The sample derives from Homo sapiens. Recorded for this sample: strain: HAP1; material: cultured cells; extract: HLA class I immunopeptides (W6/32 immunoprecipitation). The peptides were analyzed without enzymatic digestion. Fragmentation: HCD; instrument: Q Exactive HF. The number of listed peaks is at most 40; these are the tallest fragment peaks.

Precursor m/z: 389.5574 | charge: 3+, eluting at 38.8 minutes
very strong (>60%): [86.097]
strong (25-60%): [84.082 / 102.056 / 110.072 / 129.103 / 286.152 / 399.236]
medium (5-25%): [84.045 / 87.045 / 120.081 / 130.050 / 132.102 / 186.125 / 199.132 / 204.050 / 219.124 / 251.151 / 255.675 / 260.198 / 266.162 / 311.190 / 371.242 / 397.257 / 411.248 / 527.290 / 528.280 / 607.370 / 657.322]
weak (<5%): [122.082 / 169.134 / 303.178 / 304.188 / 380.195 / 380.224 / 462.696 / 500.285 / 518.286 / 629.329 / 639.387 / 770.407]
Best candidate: REIEELHKL
Match confidence: 0.99
Formula: C51H87N15O16 | Monoisotopic mass: 1165.6455 Da | Precursor mass error: +4.1 ppm | Cleavages seen: 7 of 8 | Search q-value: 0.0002 | Protein match: Protein orai-2 (ORAI2, Q96SN7) | Location: 232-240 | Residues the ladder does not order: R1-E2
Ions assigned: [(132.102, "y1+"), (260.198, "y2+"), (397.257, "y3+"), (199.132, "y3++"), (255.675, "y4++"), (639.387, "y5+"), (286.152, "b2+"), (399.236, "b3+"), (528.280, "b4+"), (657.322, "b5+"), (770.407, "b6+"), (518.286, "b8++"), (311.190, "y5-H2O++"), (371.242, "a3+"), (500.285, "a4+"), (629.329, "a5+"), (251.151, "int LH"), (266.162, "int HK"), (380.195, "int ELH"), (84.045, "immonium E-H2O"), (84.082, "immonium K-NH3"), (86.097, "immonium L/I"), (102.056, "immonium E"), (110.072, "immonium H")]